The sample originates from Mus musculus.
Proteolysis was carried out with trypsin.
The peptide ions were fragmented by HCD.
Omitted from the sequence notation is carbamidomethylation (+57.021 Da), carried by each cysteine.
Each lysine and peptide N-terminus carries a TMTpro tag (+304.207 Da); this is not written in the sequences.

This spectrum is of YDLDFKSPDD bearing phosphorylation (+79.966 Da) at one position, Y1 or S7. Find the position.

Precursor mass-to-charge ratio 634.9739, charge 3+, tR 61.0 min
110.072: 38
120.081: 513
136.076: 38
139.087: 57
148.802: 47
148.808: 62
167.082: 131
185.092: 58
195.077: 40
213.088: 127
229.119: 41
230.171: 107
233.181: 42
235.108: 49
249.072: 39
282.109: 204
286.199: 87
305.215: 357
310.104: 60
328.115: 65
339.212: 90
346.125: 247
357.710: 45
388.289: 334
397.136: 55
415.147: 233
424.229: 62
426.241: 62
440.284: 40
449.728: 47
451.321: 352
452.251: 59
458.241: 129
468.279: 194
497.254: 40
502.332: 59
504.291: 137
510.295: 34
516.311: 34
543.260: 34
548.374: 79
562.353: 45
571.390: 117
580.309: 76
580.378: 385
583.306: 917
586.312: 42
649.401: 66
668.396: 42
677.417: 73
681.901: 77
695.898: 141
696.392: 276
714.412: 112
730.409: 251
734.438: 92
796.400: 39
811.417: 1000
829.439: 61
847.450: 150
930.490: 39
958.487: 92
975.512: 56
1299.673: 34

The site that agrees with b2 at 583.306, b3 at 696.392 and b4 at 811.417 is S7 and not Y1. It is on S7, making the peptide YDLDFKS[Phospho]PDD.

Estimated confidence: very high
Explained peaks: 811.417 (b4), 583.306 (b2), 120.081 (F immonium), 580.378 (internal-FK), 305.215 (whole tag), 696.392 (b3), 730.409 (b7-98(2+)), 346.125 (y3), 415.147 (y4-98), 468.279 (b1), 847.450 (y5-98), 695.898 (b6(2+)), 213.088 (internal-PD), 958.487 (b5), 328.115 (y3-18), 424.229 (y5-98(2+)), 185.092 (internal-PD-28), 668.396 (a3), 229.119 (internal-DL), 440.284 (a1), 930.490 (a5), 249.072 (y2), 136.076 (Y immonium)